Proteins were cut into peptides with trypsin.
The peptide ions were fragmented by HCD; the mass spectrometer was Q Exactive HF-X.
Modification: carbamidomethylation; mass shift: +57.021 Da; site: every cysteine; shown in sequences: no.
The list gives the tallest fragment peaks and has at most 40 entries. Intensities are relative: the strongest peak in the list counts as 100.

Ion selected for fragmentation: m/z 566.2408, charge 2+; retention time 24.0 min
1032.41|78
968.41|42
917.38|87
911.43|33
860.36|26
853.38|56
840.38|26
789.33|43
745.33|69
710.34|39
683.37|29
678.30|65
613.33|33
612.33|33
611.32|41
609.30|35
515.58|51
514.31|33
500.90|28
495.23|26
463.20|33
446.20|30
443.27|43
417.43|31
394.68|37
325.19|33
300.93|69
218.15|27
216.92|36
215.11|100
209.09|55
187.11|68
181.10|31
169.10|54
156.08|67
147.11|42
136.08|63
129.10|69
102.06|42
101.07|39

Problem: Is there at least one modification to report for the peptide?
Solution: Yes, it has oxidation on M7.

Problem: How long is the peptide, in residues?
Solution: 11 residues.

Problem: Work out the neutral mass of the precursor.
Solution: 1130.467 Da. Working: subtract the proton mass 1.00728 from the m/z, then multiply by 2.

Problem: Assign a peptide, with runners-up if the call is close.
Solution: VDGDGGM[Oxidation]SSYK
Confidence: firm, 99%
Next best: n/a

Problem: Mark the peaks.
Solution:
147.11 → y1
745.33 → y7
860.36 → y8
917.38 → y9
1032.41 → y10
215.11 → b2
129.10 → y1-H2O
853.38 → y9-CH4SO
968.41 → y10-CH4SO
187.11 → a2
136.08 → imm(Y)